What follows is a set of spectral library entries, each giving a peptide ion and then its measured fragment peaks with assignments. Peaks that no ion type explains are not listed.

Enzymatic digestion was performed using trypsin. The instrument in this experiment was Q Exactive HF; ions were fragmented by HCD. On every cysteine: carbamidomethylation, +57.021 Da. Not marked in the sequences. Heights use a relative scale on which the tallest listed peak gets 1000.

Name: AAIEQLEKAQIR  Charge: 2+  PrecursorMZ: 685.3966
1114.622|745[y9] 1097.608|80[y9-NH3] 985.581|738[y8]
968.556|202[y8-NH3] 857.526|903[y7] 744.439|1000[y6]
615.393|604[y5] 614.352|97[y10++] 513.267|96[b5]
493.297|80[y8++] 487.301|412[y4] 484.288|242[y8-H2O++]
416.263|130[y3] 385.209|233[b4] 371.193|305[int(IEQ)]
288.203|77[y2] 258.108|115[int(EQ)] 256.165|460[b3]
243.134|338[int(IE)] 242.148|72[int(QL)] 240.099|71[int(EQ-H2O)]
215.139|90[int(IE-CO)] 175.120|354[y1] 143.082|80[b2]
Reliability: 99%

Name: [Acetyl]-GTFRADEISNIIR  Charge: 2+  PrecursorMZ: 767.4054
1359.687|175[b12] 1133.522|596[b10] 1030.555|824[y9]
959.506|265[y8] 844.489|597[y7] 819.366|185[b7]
715.442|239[y6] 690.317|774[b6] 271.176|135[y2-NH3]
201.086|113[b2] 175.119|1000[y1] 120.081|273[imm(F)]
Reliability: 99%